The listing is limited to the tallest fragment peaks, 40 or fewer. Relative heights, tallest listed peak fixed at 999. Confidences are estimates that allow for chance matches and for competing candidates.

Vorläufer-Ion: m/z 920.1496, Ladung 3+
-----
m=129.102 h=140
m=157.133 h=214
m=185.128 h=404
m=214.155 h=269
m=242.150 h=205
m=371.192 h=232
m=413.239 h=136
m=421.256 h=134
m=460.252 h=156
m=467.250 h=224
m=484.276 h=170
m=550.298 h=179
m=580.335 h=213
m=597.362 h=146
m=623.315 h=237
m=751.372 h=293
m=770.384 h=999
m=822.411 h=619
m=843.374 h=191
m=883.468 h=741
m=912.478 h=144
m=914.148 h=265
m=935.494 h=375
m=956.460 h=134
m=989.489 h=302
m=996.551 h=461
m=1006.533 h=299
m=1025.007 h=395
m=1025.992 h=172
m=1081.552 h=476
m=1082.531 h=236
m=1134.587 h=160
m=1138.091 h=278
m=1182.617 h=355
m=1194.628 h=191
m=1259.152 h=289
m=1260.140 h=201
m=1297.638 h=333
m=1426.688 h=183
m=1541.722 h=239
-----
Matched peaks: 460.25 (y4+), 623.32 (y5+ +Y), 751.37 (y6+ +Q), 822.41 (y7+ +A), 935.49 (y8+ +L), 1006.53 (y9+ +A), 1134.59 (y10+ +Q), 989.49 (y18++), 1025.01 (y19++ +A), 1081.55 (y20++ +L), 1138.09 (y21++ +L), 1194.63 (y22++ +L), 1259.15 (y23++ +E), 242.15 (b2+ +QL), 371.19 (b3+ +E), 484.28 (b4+ +L), 597.36 (b5+ +L), 912.48 (b17++), 129.10 (y1-H2O+), 467.25 (b4-NH3+), 580.34 (b5-NH3+), 214.16 (a2+), 914.15 (p-H2O+++), 157.13 (internal LA-CO), 185.13 (internal LA)
Assignment: QLELLLAGSREEDVAQALAQYNQAK (99%)
PTMs: none
Chemical formula: C119H196N34O41
Theoretical neutral mass: 2757.4297 Da
Explained intensity: 59%
Bond coverage: 13 of 24
Residues whose order the peaks leave open: Q1-L2, G8-A15, N22-K25

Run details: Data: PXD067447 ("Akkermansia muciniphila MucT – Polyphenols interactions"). organism=Akkermansia muciniphila ATCC BAA-835. Recorded for this sample: strain: MucT (ATCC BAA-835); material: cells; medium: basal medium; treatment: vehicle control; time: 21 h. Proteins were digested with trypsin. Fragmentation by HCD; spectra measured on Orbitrap Exploris 480.